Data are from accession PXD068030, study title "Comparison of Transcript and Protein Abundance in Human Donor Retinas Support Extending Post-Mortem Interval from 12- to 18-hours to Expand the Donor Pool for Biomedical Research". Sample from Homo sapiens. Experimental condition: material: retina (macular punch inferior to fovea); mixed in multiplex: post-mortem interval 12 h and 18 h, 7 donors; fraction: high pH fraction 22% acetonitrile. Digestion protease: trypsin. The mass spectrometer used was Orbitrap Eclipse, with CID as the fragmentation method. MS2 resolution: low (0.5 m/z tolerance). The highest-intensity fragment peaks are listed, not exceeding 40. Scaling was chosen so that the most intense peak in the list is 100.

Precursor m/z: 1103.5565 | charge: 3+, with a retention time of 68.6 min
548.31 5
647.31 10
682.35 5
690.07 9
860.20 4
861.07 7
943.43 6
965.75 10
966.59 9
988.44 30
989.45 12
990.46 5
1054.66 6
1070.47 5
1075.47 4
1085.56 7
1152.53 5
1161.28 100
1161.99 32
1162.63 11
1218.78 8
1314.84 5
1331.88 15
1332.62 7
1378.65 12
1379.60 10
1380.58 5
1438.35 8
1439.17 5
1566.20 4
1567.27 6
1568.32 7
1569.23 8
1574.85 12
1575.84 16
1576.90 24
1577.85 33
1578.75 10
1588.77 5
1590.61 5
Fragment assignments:
* 548.31 = b2
* 647.31 = b3
* 682.35 = y5
* 690.07 = y11^2
* 861.07 = b13^2
* 943.43 = y7
* 965.75 = b15^2
* 988.44 = b6
* 989.45 = b6 iso1
* 1075.47 = b7
* 1161.28 = y20^2
* 1218.78 = y21^2
* 1331.88 = y23^2
* 1378.65 = y11
* 1379.60 = y11 iso1
* 1438.35 = y25^2
* 1588.77 = y13
Top candidate: (tmtpro)-ENVPEN(deam)SRPATGYPLPPQIFNESQYR
How sure: probable
Modifications: a TMTpro tag on the N-terminus and deamidation on N6 | Theoretical neutral mass: 3307.6434 Da | Error: +1.3 ppm | Protein: Adapter SH3BGRL (SH3BGRL, O75368) | Protein's organism: Homo sapiens | Precursor neutral mass: 3307.648 Da | Order not shown by the fragments: P4-E5, R8-Y13, P14-L15, P16-I19, F20-N21, E22-R26